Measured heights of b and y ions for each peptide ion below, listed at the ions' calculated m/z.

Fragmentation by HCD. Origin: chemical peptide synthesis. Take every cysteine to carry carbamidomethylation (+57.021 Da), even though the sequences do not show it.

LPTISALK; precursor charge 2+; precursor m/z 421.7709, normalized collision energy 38
147.113 50 y1
211.144 15 b2
260.197 31 y2
312.192 12 b3
331.234 19 y3
365.229 55 y7^2
418.266 61 y4
531.350 47 y5
583.345 4 b6
632.398 100 y6
729.451 29 y7

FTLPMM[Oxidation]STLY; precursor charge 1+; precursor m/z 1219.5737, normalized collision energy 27
249.123 1 b2
459.260 3 b4
590.301 5 b5
630.280 6 y5
737.336 9 b6
761.321 2 y6
824.368 7 b7
858.374 100 y7
925.416 10 b8
971.458 20 y8
1038.500 9 b9

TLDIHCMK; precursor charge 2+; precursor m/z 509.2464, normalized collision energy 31
147.113 6 y1
215.139 23 b2
278.153 3 y2
288.125 4 y4^2
330.166 24 b3
344.667 8 y5^2
402.181 16 y6^2
438.184 26 y3
443.250 1 b4
458.723 18 y7^2
575.243 38 y4
580.309 2 b5
688.327 23 y5
740.340 2 b6
803.354 100 y6
871.380 1 b7
916.438 5 y7

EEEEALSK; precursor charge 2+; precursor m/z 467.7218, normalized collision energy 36
147.113 36 y1
234.145 100 y2
259.092 26 b2
347.229 29 y3
418.266 36 y4
547.309 20 y5
676.351 22 y6
805.394 2 y7

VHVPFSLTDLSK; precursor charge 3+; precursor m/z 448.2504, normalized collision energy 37
147.113 20 y1
217.132 5 b4^2
234.145 46 y2
237.135 90 b2
334.182 1 b6^2
336.203 100 b3
347.229 25 y3
433.256 2 b4
462.256 18 y4
563.304 40 y5
580.324 5 b5
667.356 4 b6
676.388 9 y6
763.420 7 y7

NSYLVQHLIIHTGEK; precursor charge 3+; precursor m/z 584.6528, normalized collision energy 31
147.113 20 y1
202.082 29 b2
333.177 5 y3
365.146 26 b3
434.225 17 y4
524.301 27 y9^2
571.283 26 y5
588.330 19 y10^2
637.864 60 y11^2
684.367 27 y6
694.406 100 y12^2
775.938 87 y13^2
797.452 35 y7
819.454 35 y14^2
910.536 25 y8
1047.595 21 y9
1175.653 4 y10

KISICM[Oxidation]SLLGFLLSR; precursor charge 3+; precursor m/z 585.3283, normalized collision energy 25
175.119 3 y1
242.186 4 b2
262.151 13 y2
318.197 3 y5^2
346.708 2 y6^2
375.188 4 b6^2
375.235 26 y3
403.250 11 y7^2
418.704 16 b7^2
442.302 5 b4
475.246 7 b8^2
488.319 21 y4
531.788 2 b9^2
560.299 3 b10^2
602.333 4 b5
633.833 2 b11^2
635.388 20 y5
690.375 3 b12^2
692.409 100 y6
749.368 3 b6
805.493 58 y7
836.400 20 b7
918.577 3 y8
949.485 36 b8
1005.609 2 y9
1062.569 5 b9
1119.590 6 b10
1266.658 2 b11

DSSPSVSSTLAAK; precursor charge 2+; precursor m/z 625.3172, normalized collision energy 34
147.113 18 y1
203.066 12 b2
218.150 17 y2
289.187 18 y3
290.098 2 b3
387.151 1 b4
388.729 1 y8^2
402.271 8 y4
432.245 2 y9^2
474.183 1 b5
480.772 100 y10^2
503.319 6 y5
524.288 8 y11^2
590.351 15 y6
677.383 63 y7
776.451 28 y8
863.483 41 y9
960.536 36 y10
1047.568 3 y11

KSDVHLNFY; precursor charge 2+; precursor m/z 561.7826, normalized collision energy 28
182.081 30 y1
216.134 3 b2
284.148 6 b5^2
329.150 54 y2
331.161 7 b3
340.690 10 b6^2
397.711 100 b7^2
430.230 10 b4
443.193 8 y3
471.246 78 b8^2
556.277 5 y4
567.289 34 b5
680.373 41 b6
693.336 19 y5
792.404 9 y6
794.416 54 b7
907.431 8 y7
941.484 20 b8
994.463 29 y8

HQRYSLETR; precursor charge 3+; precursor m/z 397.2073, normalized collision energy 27
175.119 21 y1
211.617 6 b3^2
266.125 3 b2
276.167 30 y2
336.664 7 b5^2
393.206 8 b6^2
405.209 12 y3
457.728 18 b7^2
462.749 10 y7^2
508.251 3 b8^2
526.778 100 y8^2
605.325 8 y5
768.389 9 y6

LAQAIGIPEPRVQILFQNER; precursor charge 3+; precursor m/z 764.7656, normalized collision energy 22
185.128 3 b2
313.187 15 b3
384.224 27 b4
497.308 25 b5
546.263 1 y4
554.330 11 b6
667.414 19 b7
693.331 1 y5
700.394 9 y11^2
743.941 1 b14^2
764.915 7 y12^2
800.483 1 b15^2
806.416 1 y6
813.442 98 y13^2
869.984 14 y14^2
893.509 1 b9
898.494 100 y15^2
919.500 1 y7
955.036 25 y16^2
990.555 19 y17^2
990.562 19 b10
1047.558 1 y8
1054.584 2 y18^2
1090.103 1 y19^2